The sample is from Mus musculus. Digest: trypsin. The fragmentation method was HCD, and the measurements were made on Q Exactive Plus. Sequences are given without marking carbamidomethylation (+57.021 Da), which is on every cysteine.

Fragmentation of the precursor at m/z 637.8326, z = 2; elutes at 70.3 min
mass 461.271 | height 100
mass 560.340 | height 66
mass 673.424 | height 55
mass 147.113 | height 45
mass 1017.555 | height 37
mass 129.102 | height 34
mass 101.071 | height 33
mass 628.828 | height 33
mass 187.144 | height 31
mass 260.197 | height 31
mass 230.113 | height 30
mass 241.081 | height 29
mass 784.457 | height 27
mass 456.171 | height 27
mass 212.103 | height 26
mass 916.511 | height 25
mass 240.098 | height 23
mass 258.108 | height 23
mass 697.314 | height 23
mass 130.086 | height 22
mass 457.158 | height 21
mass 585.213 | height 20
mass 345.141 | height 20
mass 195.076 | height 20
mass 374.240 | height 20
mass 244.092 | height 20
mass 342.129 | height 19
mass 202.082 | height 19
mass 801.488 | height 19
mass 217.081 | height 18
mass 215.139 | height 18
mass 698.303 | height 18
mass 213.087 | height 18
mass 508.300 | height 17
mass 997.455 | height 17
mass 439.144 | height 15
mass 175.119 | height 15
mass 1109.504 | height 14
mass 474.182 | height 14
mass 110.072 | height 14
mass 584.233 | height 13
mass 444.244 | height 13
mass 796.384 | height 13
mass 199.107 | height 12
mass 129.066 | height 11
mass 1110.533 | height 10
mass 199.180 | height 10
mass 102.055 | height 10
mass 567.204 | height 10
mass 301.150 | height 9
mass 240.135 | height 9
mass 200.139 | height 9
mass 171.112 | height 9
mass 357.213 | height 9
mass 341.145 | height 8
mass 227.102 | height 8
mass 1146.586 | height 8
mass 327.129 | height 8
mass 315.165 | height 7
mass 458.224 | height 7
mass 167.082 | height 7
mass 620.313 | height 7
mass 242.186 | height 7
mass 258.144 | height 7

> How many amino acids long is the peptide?
11 amino acid residues.

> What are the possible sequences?
#1 QETDQLVSNLK (almost certain)

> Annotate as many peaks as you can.
101.071 a1 | 102.055 immonium E | 129.102 y1-H2O | 130.086 y1-NH3 | 147.113 y1 | 202.082 internal SN | 217.081 internal TD | 230.113 a2 | 240.098 b2-H2O | 241.081 b2-NH3 | 242.186 y2-H2O | 244.092 internal DQ | 258.108 b2 | 260.197 y2 | 301.150 internal VSN | 315.165 internal SNL | 327.129 internal TDQ-H2O | 341.145 b3-H2O | 342.129 b3-NH3 | 345.141 internal TDQ | 357.213 y3-NH3 | 374.240 y3 | 444.244 y4-NH3 | 456.171 b4-H2O | 457.158 b4-NH3 | 458.224 internal TDQL | 461.271 y4 | 474.182 b4 | 560.340 y5 | 584.233 b5-H2O | 585.213 b5-NH3 | 628.828 prec-H2O^2 | 673.424 y6 | 697.314 b6-H2O | 698.303 b6-NH3 | 784.457 y7-NH3 | 796.384 b7-H2O | 801.488 y7 | 916.511 y8 | 997.455 b9-H2O | 1017.555 y9 | 1110.533 b10-H2O

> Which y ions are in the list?
y1, y2, y3, y4, y5, y6, y7, y8 and y9.

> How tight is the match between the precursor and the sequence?
The error is -0.6 ppm, given a calculated m/z of 637.8330.

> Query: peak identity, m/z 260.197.
m/z 260.197, ion y2, the last 2 residues (LK), charge 1+.